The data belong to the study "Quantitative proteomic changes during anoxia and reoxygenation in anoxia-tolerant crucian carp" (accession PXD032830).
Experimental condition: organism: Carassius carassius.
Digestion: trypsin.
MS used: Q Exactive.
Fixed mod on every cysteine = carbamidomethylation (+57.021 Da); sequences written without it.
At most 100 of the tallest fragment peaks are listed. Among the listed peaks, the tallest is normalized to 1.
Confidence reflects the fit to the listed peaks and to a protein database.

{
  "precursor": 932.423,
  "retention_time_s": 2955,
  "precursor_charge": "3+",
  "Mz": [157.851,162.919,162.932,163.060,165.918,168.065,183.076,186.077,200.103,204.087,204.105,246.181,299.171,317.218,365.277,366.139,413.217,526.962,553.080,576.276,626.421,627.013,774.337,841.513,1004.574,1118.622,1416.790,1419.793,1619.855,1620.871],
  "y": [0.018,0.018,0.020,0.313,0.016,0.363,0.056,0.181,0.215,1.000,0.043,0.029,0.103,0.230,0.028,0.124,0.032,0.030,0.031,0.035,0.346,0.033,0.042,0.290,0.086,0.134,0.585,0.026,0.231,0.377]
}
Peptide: AQVN[Glycan:HexNAc2Hex6]YSQPLVAVK (confidence 0.90)
PTMs: an N-glycan of composition HexNAc2Hex6 on N4
Formula: C116H191N19O59
Monoisotopic mass: 2794.2530 Da
Neutral mass: 2794.247 Da
Stretches of unproven order: A1-Q2, S6-Q7, P8-V10, V12-K13
What each peak is: 246.181 (y2 +VK) | 317.218 (y3 +A) | 626.421 (y6 +PLV) | 841.513 (y8 +SQ) | 1004.574 (y9 +Y) | 1118.622 (y10 +N) | 200.103 (b2 +AQ) | 299.171 (b3 +V) | 413.217 (b4 +N) | 576.276 (b5 +Y) | 183.076 (b2-NH3) | 774.337 (b7-NH3) | 168.065 (ox HexNAc-2H2O) | 186.077 (ox HexNAc-H2O) | 204.087 (ox HexNAc) | 366.139 (ox HexHexNAc) | 1416.790 (Y0) | 1619.855 (Y1) | 1620.871 (Y1 13C)